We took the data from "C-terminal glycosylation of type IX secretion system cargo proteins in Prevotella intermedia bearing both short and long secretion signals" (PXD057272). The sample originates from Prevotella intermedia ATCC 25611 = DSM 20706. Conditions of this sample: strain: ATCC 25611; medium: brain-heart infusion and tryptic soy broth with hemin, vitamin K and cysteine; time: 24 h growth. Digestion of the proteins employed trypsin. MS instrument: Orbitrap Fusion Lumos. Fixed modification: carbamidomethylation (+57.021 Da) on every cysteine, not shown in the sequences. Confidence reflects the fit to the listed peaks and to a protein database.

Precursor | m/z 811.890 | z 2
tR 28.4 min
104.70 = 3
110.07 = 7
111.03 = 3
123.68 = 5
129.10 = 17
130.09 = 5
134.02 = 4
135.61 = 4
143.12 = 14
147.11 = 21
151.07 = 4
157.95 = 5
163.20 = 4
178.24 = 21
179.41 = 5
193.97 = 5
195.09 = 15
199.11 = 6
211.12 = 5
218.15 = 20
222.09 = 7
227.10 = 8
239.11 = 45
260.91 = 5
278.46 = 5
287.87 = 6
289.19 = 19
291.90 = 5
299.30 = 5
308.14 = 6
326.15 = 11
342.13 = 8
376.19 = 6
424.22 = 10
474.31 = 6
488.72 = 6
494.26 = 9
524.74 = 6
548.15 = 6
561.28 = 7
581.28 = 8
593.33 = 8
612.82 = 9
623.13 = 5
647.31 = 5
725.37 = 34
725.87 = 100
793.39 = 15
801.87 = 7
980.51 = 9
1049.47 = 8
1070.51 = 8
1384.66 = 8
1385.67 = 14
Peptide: THSLNFNFTHNYK
Est. probability: 99%
Could also be: none
Elemental formula: C74H103N21O21; Explained intensity: 25%; Precursor neutral mass: 1621.765 Da; Residues whose order the peaks leave open: T1-H2, L4-N5, F6-T9, N11-Y12
Annotation: 110.07 is immonium H | 129.10 is y1-H2O | 130.09 is y1-NH3 | 147.11 is y1 | 211.12 is a2 | 239.11 is b2 | 308.14 is b3-H2O | 326.15 is b3 | 424.22 is y3 | 561.28 is y4 | 1070.51 is y8 | 1384.66 is y11